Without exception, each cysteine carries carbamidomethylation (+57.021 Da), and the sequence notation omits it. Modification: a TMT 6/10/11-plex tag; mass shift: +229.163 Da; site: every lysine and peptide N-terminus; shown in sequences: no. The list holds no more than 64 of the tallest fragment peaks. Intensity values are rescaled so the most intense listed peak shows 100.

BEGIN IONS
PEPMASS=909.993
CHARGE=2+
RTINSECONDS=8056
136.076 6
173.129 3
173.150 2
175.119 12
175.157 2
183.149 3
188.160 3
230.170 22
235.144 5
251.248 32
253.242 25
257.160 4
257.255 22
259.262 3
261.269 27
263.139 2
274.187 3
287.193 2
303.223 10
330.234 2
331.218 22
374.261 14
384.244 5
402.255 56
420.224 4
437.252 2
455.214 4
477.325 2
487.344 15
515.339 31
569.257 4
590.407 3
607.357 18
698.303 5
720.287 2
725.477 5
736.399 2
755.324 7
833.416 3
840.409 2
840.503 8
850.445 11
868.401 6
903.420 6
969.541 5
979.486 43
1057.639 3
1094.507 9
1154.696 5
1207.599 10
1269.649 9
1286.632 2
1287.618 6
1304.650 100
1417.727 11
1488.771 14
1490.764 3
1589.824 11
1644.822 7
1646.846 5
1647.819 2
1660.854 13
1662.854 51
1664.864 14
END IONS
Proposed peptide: TALPLDENEGIYVR, probability 50%; TAIPLDENEGIYVR, probability 50%
I/L variants: identical fragment masses.
Observed mass: 1817.971 Da
Interpreted peaks, taking the likeliest candidate: 175.119 (y1); 274.187 (y2); 437.252 (y3); 607.357 (y5); 736.399 (y6); 850.445 (y7); 979.486 (y8); 1094.507 (y9); 1207.599 (y10); 1304.650 (y11); 1417.727 (y12); 1488.771 (y13); 331.218 (b1); 402.255 (b2); 515.339 (b3); 725.477 (b5); 840.503 (b6); 969.541 (b7); 1269.649 (b10); 257.160 (y2-NH3); 420.224 (y3-NH3); 833.416 (y7-NH3); 1286.632 (y11-H2O); 1287.618 (y11-NH3); 384.244 (b2-H2O); 303.223 (a1); 374.261 (a2); 487.344 (a3); 235.144 (int. YV-CO); 263.139 (int. YV); 455.214 (int. PLDE); 569.257 (int. PLDEN); 698.303 (int. PLDENE); 136.076 (imm(Y)); 230.170 (cleaved tag)

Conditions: The sample was taken from Mytilus galloprovincialis. Sample details: run type: fraction series; material: gills; mixed conditions: control, solvent control (acetone) and TDCPP 10 µg/L at 7 and 28 days; extract: high pH reversed-phase peptide fraction; fraction: fraction 3. Proteins were digested with trypsin. Mass spectrometer used: LTQ Orbitrap Elite.